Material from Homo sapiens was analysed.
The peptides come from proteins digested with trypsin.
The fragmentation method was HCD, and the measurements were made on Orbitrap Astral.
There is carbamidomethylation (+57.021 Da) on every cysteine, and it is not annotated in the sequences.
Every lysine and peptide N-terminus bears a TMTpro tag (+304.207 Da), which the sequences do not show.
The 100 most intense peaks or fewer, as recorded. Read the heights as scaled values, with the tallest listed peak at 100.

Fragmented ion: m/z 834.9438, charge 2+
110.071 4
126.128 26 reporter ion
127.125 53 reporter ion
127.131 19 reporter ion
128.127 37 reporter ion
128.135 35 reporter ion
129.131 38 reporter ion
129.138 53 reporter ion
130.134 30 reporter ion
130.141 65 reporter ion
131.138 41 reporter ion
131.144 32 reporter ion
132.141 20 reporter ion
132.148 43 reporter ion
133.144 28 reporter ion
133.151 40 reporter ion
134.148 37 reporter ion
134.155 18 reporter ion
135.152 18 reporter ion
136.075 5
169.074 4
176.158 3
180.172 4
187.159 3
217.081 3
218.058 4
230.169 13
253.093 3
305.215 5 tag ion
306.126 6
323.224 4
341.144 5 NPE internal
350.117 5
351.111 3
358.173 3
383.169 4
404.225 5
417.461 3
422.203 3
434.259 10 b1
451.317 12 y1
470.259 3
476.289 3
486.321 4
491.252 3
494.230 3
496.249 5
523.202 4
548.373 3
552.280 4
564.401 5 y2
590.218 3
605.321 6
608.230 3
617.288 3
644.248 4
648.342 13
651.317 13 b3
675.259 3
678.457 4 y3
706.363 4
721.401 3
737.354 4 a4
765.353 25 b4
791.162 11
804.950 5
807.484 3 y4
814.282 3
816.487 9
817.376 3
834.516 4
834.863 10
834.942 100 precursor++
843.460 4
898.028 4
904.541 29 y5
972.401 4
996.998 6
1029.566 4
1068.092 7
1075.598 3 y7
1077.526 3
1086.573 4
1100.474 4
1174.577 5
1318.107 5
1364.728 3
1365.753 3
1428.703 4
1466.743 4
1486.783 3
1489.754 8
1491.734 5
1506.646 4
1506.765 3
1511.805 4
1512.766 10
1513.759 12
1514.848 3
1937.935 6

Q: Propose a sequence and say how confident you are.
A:
1. ECGNPENLK (99%)

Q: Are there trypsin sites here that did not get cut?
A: Zero missed sites.

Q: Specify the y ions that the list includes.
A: y1, y2, y3, y4, y5 and y7.

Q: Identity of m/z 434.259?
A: The identity of the m/z 434.259 peak is b1: the first residue (E), charge 1+.